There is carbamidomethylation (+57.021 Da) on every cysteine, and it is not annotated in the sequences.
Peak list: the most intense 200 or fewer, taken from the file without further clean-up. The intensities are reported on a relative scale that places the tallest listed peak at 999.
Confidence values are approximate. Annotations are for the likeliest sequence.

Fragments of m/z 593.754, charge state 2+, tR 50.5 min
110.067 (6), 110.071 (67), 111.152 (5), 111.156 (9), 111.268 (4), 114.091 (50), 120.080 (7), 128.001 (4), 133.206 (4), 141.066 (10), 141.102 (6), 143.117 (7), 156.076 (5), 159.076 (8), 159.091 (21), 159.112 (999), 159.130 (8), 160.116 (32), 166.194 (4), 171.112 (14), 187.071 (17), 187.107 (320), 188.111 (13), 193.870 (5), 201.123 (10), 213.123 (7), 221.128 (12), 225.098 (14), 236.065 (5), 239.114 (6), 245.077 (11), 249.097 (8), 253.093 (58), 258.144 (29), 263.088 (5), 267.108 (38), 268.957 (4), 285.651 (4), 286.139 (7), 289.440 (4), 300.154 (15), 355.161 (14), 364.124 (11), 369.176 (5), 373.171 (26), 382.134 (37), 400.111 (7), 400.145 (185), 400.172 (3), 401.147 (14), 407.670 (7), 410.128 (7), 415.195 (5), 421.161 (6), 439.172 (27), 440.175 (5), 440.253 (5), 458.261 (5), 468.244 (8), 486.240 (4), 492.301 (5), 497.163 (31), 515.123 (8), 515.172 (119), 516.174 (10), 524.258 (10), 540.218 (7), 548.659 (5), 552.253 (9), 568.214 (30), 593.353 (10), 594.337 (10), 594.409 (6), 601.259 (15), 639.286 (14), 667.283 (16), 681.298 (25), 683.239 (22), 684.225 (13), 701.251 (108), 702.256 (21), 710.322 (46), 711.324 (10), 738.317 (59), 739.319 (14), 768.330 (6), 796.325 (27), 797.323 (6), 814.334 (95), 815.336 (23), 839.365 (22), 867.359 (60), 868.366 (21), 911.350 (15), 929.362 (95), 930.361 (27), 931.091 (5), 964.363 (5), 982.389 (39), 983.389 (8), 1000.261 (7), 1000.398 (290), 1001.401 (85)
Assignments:
* 263.088 = y2 +ED
* 400.145 = y3 +H
* 515.172 = y4 +D
* 701.251 = y5 +W
* 814.334 = y6 +L
* 407.670 = y6^2
* 929.362 = y7 +D
* 1000.398 = y8 +A
* 187.107 = b2 +SV
* 258.144 = b3 +A
* 373.171 = b4 +D
* 245.077 = y2-H2O
* 382.134 = y3-H2O
* 497.163 = y4-H2O
* 683.239 = y5-H2O
* 796.325 = y6-H2O
* 911.350 = y7-H2O
* 982.389 = y8-H2O
* 355.161 = b4-H2O
* 468.244 = b5-H2O
* 159.112 = a2
* 143.117 = int(VA-CO)
* 159.076 = int(AD-CO)
* 171.112 = int(VA)
* 187.071 = int(AD)
* 225.098 = int(DH-CO)
* 239.114 = int(HE-CO)
* 249.097 = int(HE-H2O)
* 253.093 = int(DH)
* 267.108 = int(HE)
* 286.139 = int(VAD)
* 300.154 = int(ADL)
* 415.195 = int(DLW)
* 439.172 = int(WDH)
* 552.253 = int(LWDH)
* 568.214 = int(WDHE)
* 110.071 = imm(H)
* 159.091 = imm(W)
* 160.116 = a2 iso1
* 188.111 = b2 iso1
* 401.147 = y3 iso1
* 440.175 = int(WDH) iso1
* 516.174 = y4 iso1
* 702.256 = y5 iso1
* 797.323 = y6-H2O iso1
* 815.336 = y6 iso1
* 930.361 = y7 iso1
* 983.389 = y8-H2O iso1
* 1001.401 = y8 iso1
Likeliest peptide: SVADLWDHED
Assignment confidence: 0.99
Chemical formula: C51H71N13O20 | Share of listed intensity explained: 83% | Bond coverage: 7 of 9 | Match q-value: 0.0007 | Observed mass: 1185.493 Da

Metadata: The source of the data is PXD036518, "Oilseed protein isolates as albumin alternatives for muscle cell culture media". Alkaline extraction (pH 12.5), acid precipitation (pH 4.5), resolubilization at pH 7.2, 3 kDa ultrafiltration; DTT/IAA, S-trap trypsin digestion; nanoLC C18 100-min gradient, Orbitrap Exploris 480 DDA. Sample conditions: organism: Brassica napus; material: rapeseed protein isolate; extract: alkaline extraction, acid precipitation, soluble at pH 7.2, ultrafiltration 3 kDa. Proteins were cut into peptides with trypsin. Instrument: Orbitrap Exploris 480; fragmentation: HCD.